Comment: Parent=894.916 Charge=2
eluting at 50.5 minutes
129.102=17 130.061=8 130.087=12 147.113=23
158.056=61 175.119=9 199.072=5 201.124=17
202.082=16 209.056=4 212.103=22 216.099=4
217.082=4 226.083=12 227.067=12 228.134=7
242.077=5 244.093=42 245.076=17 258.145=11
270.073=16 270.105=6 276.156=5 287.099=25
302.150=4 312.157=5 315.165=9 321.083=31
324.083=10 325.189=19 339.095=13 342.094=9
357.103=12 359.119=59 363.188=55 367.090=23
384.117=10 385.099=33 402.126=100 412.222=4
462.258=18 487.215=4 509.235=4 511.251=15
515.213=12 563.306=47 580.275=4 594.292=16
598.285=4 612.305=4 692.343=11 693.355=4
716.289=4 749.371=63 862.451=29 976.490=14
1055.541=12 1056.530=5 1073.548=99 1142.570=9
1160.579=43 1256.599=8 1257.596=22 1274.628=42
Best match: [Carbamyl]-NEDINSPNLGETVSEK
Estimated confidence: more likely than not, 75%
Neutral mass: 1787.817 Da
Peak annotations: [(129.102, "y1-H2O+"), (130.061, "a1+"), (130.087, "y1-NH3+"), (147.113, "y1+"), (158.056, "b1+"), (199.072, "SE-H2O internal"), (201.124, "TV internal"), (202.082, "NS internal"), (212.103, "PN internal"), (217.082, "SE internal"), (227.067, "ED-H2O internal"), (228.134, "IN internal"), (245.076, "ED internal"), (258.145, "y2-H2O+"), (270.073, "b2-NH3+"), (276.156, "y2+"), (287.099, "b2+"), (315.165, "INS internal"), (325.189, "PNL internal"), (363.188, "y3+"), (384.117, "b3-H2O+"), (385.099, "b3-NH3+"), (402.126, "b3+"), (412.222, "INSP internal"), (462.258, "y4+"), (487.215, "a4+"), (511.251, "PNLGE internal"), (515.213, "b4+"), (563.306, "y5+"), (612.305, "PNLGET internal"), (692.343, "y6+"), (716.289, "b6+"), (749.371, "y7+"), (862.451, "y8+"), (976.490, "y9+"), (1055.541, "y10-H2O+"), (1056.530, "y10-NH3+"), (1073.548, "y10+"), (1142.570, "y11-H2O+"), (1160.579, "y11+"), (1256.599, "y12-H2O+"), (1257.596, "y12-NH3+"), (1274.628, "y12+")]

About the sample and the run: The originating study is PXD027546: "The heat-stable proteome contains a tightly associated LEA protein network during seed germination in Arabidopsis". The sample was prepared from Arabidopsis thaliana. Recorded for this sample: strain: Col-0; genotype: wild type; extract: heat-stable protein fraction. Digestion: trypsin. Instrument = Q Exactive HF; fragmentation = HCD.